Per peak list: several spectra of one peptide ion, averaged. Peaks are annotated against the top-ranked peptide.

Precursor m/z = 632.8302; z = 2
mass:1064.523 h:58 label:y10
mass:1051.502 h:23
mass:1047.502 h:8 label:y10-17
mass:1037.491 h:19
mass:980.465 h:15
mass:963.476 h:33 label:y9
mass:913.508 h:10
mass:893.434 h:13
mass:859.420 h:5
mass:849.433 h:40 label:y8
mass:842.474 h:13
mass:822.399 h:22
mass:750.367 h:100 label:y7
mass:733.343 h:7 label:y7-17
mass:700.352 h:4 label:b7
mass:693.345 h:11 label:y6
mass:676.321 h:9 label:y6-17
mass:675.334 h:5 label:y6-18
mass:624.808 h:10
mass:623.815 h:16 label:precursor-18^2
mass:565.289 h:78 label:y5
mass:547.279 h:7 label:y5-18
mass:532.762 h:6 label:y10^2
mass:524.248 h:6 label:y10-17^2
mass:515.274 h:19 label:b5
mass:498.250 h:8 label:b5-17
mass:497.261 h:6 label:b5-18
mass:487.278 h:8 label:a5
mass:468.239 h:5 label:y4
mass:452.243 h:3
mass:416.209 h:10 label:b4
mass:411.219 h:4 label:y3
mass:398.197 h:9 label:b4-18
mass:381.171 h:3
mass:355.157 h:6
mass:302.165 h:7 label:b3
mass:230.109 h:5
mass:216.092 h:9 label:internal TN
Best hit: TVTNVGQPGTYK, probability 0.99
Mods: none
Formula: C55H89N15O19
Calculated mass: 1263.6459 Da
Cleavages seen: 8 of 11
Order not fixed by the main ion series: T1-V2, T10-K12

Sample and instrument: The sample derives from Zea mays. For these spectra the fragmentation method was CID.